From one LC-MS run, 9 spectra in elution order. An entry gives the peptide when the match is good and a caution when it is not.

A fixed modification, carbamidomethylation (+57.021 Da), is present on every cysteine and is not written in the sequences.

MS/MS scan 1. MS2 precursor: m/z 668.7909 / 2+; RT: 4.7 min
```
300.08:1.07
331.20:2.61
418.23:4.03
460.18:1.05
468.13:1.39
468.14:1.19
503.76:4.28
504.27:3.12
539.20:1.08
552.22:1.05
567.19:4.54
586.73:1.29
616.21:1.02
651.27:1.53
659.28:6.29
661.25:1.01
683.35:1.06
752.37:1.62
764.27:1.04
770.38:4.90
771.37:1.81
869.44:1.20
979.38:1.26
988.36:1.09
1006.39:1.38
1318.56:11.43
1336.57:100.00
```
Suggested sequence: Y(ph)SHVSQHSPSK
Est. probability: 95%
Calculated mass: 1335.5609 Da
Precursor mass error: +4.8 ppm
Explained intensity: 82%
Neutral mass: 1335.567 Da
Identified fragments:
  1336.57 precursor
  770.38 y7
  567.19 b4
  503.76 y9²⁺
  418.23 y4
  331.20 y3
  752.37 y7-H2O
  468.13 b3
  1006.39 b8
  586.73 b10-H2O²⁺
  869.44 y8
  988.36 b8-H2O
  539.20 a4
  683.35 y6
  460.18 b7²⁺
  552.22 b9²⁺
  764.27 b6-H2O

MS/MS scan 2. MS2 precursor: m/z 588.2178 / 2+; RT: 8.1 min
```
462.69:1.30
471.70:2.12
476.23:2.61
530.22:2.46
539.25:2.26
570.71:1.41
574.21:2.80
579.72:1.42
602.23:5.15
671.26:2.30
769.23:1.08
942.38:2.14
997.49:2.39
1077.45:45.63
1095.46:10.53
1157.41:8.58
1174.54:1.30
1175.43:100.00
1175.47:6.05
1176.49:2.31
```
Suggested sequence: YSRS(ph)PY(ph)SR
Est. probability: 75%
Lower-ranked matches: YSRS(ph)PYS(ph)R (prob. 10%); none of these (prob. 15%)
Same sequence; the site is what is uncertain.
Neutral mass: 1174.421 Da
Identified fragments under the best match:
  1175.43 precursor
  602.23 y4
  574.21 b4
  476.23 b4-H3PO4
  671.26 b5
  769.23 y5

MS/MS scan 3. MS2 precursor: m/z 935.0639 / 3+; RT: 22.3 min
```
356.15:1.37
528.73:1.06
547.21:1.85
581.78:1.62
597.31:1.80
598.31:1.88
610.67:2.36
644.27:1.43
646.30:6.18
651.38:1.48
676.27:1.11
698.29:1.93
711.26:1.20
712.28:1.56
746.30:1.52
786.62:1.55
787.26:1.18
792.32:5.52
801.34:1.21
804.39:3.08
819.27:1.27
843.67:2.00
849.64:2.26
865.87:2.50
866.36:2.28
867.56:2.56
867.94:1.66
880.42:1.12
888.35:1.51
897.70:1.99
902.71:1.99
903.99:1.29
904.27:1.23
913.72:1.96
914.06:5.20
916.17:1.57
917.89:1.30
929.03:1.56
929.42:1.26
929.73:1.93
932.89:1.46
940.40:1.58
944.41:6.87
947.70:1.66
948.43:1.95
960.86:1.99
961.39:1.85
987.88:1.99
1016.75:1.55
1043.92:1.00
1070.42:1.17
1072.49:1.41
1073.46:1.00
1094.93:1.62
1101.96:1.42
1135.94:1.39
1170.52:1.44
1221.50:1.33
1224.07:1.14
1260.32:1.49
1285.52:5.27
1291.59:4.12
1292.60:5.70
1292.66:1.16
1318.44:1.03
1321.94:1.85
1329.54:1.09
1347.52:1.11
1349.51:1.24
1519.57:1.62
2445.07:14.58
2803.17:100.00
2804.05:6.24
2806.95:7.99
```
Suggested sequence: LPQQDHTTTTDSEM(ox)EEPY(ph)LQESK
Est. probability: 55%
Lower-ranked matches: none of these (prob. 45%)
Neutral mass: 2802.170 Da
Identified fragments:
  2803.17 precursor
  944.41 y7
  1285.52 b21²⁺
  865.87 b15²⁺
  1349.51 y10
  801.34 b14²⁺
  528.73 y8-NH3²⁺
  1073.46 y8

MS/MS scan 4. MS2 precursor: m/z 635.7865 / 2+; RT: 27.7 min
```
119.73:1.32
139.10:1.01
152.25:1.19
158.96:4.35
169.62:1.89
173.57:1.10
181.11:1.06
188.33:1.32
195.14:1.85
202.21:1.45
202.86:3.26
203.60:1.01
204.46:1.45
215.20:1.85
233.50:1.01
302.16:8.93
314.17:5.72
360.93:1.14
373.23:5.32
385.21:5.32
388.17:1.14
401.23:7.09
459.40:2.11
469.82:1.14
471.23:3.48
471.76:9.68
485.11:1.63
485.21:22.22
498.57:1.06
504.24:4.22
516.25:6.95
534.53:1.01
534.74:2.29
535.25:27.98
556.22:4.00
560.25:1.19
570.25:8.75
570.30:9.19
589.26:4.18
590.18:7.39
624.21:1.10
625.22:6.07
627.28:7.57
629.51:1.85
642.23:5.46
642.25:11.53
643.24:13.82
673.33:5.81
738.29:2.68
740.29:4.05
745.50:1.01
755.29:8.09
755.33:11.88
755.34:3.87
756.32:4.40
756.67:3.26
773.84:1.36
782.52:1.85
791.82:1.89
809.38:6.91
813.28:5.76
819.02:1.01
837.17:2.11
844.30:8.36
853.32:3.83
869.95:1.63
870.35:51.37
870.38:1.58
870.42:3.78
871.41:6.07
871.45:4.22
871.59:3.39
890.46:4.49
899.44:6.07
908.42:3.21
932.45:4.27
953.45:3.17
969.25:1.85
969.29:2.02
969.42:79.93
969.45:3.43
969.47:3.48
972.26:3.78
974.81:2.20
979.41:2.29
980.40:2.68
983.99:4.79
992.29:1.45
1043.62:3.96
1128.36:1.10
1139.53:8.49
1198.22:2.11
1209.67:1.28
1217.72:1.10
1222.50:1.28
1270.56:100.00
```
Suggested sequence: MAVVDIY(ph)HSR
Est. probability: 99%
Calculated mass: 1269.5577 Da
Precursor mass error: +0.6 ppm
Explained intensity: 56%
Neutral mass: 1269.558 Da
Identified fragments:
  1270.56 precursor
  969.42 y7
  870.35 y6
  485.21 y7²⁺
  755.33 y5
  642.25 y4
  570.25 y9²⁺
  1139.53 y9
  627.28 precursor-NH3²⁺
  401.23 b4
  516.25 b5
  625.22 y4-NH3
  314.17 int VVD
  373.23 a4
  385.21 int AVVD
  853.32 y6-NH3
  738.29 y5-NH3
  534.74 y8²⁺

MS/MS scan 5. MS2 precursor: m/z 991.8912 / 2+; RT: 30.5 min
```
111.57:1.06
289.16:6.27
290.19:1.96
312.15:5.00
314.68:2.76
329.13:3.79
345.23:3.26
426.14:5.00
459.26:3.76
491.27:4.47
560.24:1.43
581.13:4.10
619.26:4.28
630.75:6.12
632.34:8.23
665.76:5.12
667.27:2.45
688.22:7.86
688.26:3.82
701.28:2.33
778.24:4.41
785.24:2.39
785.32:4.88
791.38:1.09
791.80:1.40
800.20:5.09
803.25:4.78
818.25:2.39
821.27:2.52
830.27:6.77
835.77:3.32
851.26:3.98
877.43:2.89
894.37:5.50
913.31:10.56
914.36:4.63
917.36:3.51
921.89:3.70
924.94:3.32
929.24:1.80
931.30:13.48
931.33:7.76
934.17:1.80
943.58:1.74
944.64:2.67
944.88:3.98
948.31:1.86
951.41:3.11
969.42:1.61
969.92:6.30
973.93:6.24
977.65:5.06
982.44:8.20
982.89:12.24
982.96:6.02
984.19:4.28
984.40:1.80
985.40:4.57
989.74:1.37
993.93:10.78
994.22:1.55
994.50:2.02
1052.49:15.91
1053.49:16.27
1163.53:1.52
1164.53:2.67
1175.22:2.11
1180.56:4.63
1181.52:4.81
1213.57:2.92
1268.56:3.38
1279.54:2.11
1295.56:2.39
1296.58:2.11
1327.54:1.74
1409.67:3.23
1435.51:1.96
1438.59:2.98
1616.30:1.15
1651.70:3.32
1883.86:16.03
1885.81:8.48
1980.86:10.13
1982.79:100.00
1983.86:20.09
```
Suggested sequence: TDDY(ph)LDQPCYETINR
Est. probability: 90%
Calculated mass: 1981.7765 Da
Precursor mass error: -4.4 ppm
Explained intensity: 42%
Neutral mass: 1981.768 Da
Identified fragments:
  1982.79 precursor
  1053.49 y8+i
  1052.49 y8
  931.30 b7
  982.89 precursor-H2O²⁺
  913.31 b7-H2O
  632.34 y5
  688.22 b5
  289.16 y2
  803.25 b6
  1180.56 y9
  1651.70 y12
  785.24 b6-H2O
  1295.56 y10
  1163.53 y9-NH3

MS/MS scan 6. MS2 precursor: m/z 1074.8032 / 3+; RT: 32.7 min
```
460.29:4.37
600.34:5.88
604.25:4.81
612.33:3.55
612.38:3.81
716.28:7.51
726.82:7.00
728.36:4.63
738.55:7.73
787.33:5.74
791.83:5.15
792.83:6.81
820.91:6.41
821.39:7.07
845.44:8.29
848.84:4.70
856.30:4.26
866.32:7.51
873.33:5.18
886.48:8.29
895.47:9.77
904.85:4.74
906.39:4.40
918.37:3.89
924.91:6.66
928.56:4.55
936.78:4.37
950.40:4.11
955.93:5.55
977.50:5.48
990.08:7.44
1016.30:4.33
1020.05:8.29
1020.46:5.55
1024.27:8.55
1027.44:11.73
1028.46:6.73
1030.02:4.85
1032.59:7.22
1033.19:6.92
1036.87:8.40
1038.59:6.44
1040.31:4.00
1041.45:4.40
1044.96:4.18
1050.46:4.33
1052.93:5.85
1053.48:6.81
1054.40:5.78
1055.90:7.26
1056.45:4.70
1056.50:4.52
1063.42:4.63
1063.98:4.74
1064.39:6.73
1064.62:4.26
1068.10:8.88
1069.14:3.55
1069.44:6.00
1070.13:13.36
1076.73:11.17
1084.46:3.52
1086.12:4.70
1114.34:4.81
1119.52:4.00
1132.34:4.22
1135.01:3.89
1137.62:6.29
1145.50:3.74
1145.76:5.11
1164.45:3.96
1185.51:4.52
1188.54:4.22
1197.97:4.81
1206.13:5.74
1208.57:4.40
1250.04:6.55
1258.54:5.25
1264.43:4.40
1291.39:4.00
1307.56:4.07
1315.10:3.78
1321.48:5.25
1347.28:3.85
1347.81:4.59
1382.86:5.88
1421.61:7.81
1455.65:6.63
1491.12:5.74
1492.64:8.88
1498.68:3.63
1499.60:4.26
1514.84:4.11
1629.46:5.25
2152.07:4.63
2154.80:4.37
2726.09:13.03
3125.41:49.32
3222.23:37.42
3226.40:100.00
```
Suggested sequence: LQAALDDEEAGGRPAM(ox)EPGNGS(ph)LDLGGDSAGR
Est. probability: 45%
Lower-ranked matches: LQAALDDEEAGGRPAM(ox)EPGNGSLDLGGDS(ph)AGR (prob. 15%); LKTDNAGDQHGGGGGGGGGAGAAGGGGGGENYDDPHK (prob. 5%); none of these (prob. 35%)
Neutral mass: 3221.388 Da
Identified fragments under the best match:
  2726.09 y27
  821.39 b16²⁺
  726.82 y15²⁺
  1491.12 y30²⁺
  1056.50 b10
  1135.01 y24-H3PO4²⁺
  612.33 b6
  1069.14 precursor-NH3³⁺

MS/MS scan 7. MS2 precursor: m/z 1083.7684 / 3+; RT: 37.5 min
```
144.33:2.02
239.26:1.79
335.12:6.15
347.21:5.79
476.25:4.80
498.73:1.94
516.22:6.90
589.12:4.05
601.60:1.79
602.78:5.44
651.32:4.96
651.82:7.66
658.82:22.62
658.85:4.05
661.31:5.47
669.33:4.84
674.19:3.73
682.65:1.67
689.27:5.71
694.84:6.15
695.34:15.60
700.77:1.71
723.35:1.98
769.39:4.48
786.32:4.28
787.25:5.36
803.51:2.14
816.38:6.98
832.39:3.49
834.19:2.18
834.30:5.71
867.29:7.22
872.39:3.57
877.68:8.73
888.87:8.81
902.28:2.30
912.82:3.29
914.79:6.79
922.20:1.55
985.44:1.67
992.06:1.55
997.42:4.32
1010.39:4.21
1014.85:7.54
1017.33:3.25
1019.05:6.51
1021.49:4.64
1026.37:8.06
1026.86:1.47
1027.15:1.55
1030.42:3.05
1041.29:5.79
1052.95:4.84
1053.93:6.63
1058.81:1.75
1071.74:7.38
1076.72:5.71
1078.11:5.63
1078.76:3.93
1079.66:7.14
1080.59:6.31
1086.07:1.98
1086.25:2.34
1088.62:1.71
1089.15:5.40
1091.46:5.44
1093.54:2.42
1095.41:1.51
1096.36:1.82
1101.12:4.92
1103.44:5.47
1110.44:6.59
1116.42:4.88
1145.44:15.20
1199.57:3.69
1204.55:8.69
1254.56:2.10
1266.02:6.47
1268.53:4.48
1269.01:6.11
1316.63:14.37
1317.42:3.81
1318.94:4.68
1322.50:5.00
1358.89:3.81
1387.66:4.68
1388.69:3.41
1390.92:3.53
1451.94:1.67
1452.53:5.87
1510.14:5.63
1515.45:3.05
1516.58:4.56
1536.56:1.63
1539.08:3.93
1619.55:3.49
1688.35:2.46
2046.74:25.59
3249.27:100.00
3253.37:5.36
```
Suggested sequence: HLEPEPEEEIIAEDY(ph)DDDPVDY(ph)EATR
Est. probability: 99%
Calculated mass: 3248.2636 Da
Precursor mass error: +6.1 ppm
Explained intensity: 41%
Neutral mass: 3248.283 Da
Identified fragments:
  3249.27 precursor
  2046.74 y16
  658.82 b11²⁺
  1145.44 y9
  1316.63 b11
  1014.85 y16-H2O²⁺
  867.29 y13²⁺
  816.38 b14²⁺
  1110.44 b18²⁺
  1266.02 b21²⁺
  347.21 y3
  834.30 y6
  1322.50 y21²⁺
  476.25 y4
  1387.66 b12
  832.39 b7
  1030.42 y8

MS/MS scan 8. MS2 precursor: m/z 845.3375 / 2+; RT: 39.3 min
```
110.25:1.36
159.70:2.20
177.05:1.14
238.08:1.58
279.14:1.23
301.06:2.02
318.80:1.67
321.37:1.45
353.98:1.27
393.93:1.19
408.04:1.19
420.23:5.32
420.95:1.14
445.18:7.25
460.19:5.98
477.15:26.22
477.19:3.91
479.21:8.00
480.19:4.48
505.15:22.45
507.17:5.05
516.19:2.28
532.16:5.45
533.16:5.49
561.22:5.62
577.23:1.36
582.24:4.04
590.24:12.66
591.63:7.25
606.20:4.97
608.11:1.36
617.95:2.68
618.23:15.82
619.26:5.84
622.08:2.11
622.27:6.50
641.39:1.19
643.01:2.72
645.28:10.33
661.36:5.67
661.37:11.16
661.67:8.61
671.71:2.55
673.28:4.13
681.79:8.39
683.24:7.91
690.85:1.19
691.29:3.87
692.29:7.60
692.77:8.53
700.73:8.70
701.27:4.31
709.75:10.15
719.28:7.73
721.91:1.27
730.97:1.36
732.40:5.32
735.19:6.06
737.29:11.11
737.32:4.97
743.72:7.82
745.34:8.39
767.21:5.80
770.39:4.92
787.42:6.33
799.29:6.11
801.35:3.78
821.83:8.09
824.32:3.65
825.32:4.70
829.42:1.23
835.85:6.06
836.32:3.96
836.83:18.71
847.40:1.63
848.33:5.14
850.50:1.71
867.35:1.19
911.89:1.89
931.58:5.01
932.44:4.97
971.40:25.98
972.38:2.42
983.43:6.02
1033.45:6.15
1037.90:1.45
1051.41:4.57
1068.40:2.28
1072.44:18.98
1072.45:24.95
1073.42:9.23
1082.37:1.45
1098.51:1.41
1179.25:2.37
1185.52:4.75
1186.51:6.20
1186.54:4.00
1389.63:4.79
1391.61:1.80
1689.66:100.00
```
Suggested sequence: GY(ph)GFITFSDSECAR
Est. probability: 99%
Calculated mass: 1688.6542 Da
Precursor mass error: +3.7 ppm
Explained intensity: 45%
Neutral mass: 1688.660 Da
Identified fragments:
  1689.66 precursor
  477.15 a4
  971.40 y8
  505.15 b4
  1072.44 y9
  836.83 precursor-NH3²⁺
  618.23 b5
  590.24 a5
  737.29 y6
  719.28 b6
  622.27 y5
  848.33 b7-H2O
  1389.63 y12
  1185.52 y10
  701.27 b6-H2O
  836.32 precursor-H2O²⁺
  477.19 y8-H2O²⁺
  824.32 y7
  1068.40 b9
  301.06 b2

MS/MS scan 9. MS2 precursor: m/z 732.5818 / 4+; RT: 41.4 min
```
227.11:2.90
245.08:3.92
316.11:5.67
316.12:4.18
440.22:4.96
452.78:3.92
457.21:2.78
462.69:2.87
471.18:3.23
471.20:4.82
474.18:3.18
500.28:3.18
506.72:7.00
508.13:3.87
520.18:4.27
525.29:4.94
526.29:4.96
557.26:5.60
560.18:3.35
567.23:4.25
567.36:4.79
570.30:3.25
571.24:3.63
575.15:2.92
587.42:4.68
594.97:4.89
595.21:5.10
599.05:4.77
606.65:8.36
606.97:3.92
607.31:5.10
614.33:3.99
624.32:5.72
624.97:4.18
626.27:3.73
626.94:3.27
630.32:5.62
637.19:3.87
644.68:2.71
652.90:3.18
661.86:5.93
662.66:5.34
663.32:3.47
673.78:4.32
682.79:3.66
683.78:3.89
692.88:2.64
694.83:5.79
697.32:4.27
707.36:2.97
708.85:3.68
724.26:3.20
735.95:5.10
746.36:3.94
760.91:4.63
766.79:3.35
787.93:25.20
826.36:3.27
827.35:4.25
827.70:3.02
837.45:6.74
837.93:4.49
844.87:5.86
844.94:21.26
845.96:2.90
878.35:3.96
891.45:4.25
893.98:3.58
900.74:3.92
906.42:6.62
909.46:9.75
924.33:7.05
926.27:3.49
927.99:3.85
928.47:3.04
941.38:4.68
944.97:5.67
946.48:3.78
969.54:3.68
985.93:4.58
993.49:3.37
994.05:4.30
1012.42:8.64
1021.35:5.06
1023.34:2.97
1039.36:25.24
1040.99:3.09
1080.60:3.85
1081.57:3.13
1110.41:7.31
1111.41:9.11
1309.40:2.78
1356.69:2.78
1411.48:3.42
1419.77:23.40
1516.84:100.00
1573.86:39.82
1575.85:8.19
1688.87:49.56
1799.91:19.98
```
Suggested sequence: IGEEQS(ph)AEDAEDGPPELLFIHGGHTAK
Est. probability: 99%
Calculated mass: 2926.3022 Da
Precursor mass error: -1.4 ppm
Explained intensity: 57%
Neutral mass: 2926.298 Da
Identified fragments:
  1516.84 y14
  1688.87 y16
  1573.86 y15
  1039.36 b9
  1419.77 y13
  844.94 y16²⁺
  1799.91 y17-H2O
  909.46 y17²⁺
  1111.41 b10+i
  1012.42 b10-H3PO4
  606.65 y17³⁺
  1110.41 b10
  924.33 b8
  661.86 y12²⁺
  316.11 int GEE
  944.97 y18²⁺
  630.32 y18³⁺
  557.26 b5
  1021.35 b9-H2O
  525.29 y15³⁺
  941.38 b9-H3PO4
  697.32 b7-H3PO4
  245.08 int ED
  1080.60 y10
  626.27 b6-H3PO4
  1411.48 b13
  993.49 y19-H2O²⁺
  826.36 b8-H3PO4
  570.30 y6
  724.26 b6
  707.36 y7

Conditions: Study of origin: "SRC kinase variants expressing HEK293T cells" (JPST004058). Organism of origin: Homo sapiens. Experimental condition: strain: HEK293T; material: cell lysate; extract: TiO2 phosphopeptide enrichment. The protein sample was treated with trypsin for digestion.